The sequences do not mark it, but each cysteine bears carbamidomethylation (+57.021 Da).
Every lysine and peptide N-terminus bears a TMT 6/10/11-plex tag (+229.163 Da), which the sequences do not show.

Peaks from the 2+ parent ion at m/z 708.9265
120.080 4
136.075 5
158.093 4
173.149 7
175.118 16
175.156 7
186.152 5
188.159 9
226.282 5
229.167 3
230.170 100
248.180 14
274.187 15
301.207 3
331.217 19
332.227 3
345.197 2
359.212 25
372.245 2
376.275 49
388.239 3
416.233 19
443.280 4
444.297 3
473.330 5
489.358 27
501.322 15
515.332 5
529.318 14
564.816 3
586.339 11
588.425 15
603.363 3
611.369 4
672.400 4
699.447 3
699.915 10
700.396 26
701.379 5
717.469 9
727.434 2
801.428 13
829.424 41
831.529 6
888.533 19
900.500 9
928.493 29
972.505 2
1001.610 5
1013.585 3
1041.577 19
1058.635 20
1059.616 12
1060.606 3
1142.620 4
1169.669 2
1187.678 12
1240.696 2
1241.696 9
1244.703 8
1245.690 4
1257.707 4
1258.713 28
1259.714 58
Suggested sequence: EGLGNEVLK
Confidence: 99%
Formula: C57[13C]8H111N13[15N]2O19; Calculated monoisotopic mass: 1415.8390 Da; Error: -0.4 ppm; Share of listed intensity explained: 57%; Bond coverage: 8 of 8; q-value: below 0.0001; Species: Homo sapiens; Precursor neutral mass: 1415.838 Da; Stretches of unproven order: none
Identified fragments:
120.080 4 n/a
136.075 5 n/a
158.093 4 n/a
173.149 7 n/a
175.118 16 n/a
175.156 7 n/a
186.152 5 n/a
188.159 9 n/a
226.282 5 n/a
229.167 3 n/a
230.170 100 tag ion
248.180 14 n/a
274.187 15 n/a
301.207 3 n/a
331.217 19 a1
332.227 3 n/a
345.197 2 n/a
359.212 25 b1
372.245 2 n/a
376.275 49 y1
388.239 3 a2
416.233 19 b2
443.280 4 n/a
444.297 3 n/a
473.330 5 n/a
489.358 27 y2
501.322 15 n/a
515.332 5 n/a
529.318 14 b3
564.816 3 n/a
586.339 11 b4
588.425 15 y3
603.363 3 n/a
611.369 4 n/a
672.400 4 n/a
699.447 3 n/a
699.915 10 precursor-18(2+)
700.396 26 n/a
701.379 5 n/a
717.469 9 y4
727.434 2 n/a
801.428 13 a6
829.424 41 b6
831.529 6 n/a
888.533 19 y6
900.500 9 a7
928.493 29 b7
972.505 2 n/a
1001.610 5 y7
1013.585 3 a8
1041.577 19 b8
1058.635 20 y8
1059.616 12 n/a
1060.606 3 n/a
1142.620 4 n/a
1169.669 2 n/a
1187.678 12 n/a
1240.696 2 n/a
1241.696 9 n/a
1244.703 8 n/a
1245.690 4 n/a
1257.707 4 n/a
1258.713 28 n/a
1259.714 58 n/a

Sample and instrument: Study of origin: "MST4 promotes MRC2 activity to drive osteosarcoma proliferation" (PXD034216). The sample analysed here came from Homo sapiens. Experimental condition: strain: SaOS-2; material: osteosarcoma cells; tmt mix: MST4 overexpression and empty vector control, three replicates each. The enzyme used for digestion was trypsin. Instrument: Orbitrap Fusion (fragmentation by HCD).